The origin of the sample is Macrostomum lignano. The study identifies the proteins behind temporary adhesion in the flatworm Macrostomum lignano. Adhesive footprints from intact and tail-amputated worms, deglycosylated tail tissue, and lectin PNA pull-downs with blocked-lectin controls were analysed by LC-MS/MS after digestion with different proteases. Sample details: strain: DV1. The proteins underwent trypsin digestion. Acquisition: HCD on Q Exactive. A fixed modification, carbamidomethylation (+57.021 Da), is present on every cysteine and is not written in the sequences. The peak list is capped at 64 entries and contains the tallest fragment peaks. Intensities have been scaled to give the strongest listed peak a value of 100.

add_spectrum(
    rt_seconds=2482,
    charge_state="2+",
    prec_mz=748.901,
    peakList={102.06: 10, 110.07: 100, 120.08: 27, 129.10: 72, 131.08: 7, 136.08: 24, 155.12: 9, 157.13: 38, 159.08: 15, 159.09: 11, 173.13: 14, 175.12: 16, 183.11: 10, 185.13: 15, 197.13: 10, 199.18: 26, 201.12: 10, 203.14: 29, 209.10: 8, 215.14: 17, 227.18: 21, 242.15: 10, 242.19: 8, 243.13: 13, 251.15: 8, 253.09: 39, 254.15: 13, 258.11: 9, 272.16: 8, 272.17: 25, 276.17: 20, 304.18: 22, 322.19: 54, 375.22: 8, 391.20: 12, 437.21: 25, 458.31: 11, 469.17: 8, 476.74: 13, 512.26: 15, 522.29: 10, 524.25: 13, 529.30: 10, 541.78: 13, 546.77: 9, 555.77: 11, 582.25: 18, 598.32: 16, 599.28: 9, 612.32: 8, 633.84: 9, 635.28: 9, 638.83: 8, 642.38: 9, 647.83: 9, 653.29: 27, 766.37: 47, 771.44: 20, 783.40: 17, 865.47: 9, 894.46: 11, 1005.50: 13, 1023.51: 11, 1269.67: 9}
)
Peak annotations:
203.14: y2 +LA
185.13: b2 +AL
322.19: b3 +H
437.21: b4 +D
524.25: b5 +S
653.29: b6 +E
766.37: b7 +L
894.46: b8 +K
1023.51: b9 +E
512.26: b9^2
612.32: b11^2 +LS
647.83: b12^2 +A
304.18: b3-H2O
635.28: b6-H2O
1005.50: b9-H2O
638.83: b12-H2O^2
157.13: a2
131.08: internal SA-CO
159.08: internal SA
173.13: internal LS-CO
183.11: internal LS-H2O
201.12: internal LS
215.14: internal EL-CO
242.19: internal LK
243.13: internal EL
251.15: internal LH
253.09: internal HD
254.15: internal LSA-H2O
272.16: internal LSA
469.17: internal HDSE
102.06: immonium E
110.07: immonium H
Hits: {"ALHDSELKELSALA": "99%"}
Chemical formula: C65H109N17O23
Share of listed intensity explained: 56%
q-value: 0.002
Precursor neutral mass: 1495.787 Da
Order not fixed by the main ion series: A1-L2, L10-S11, L13-A14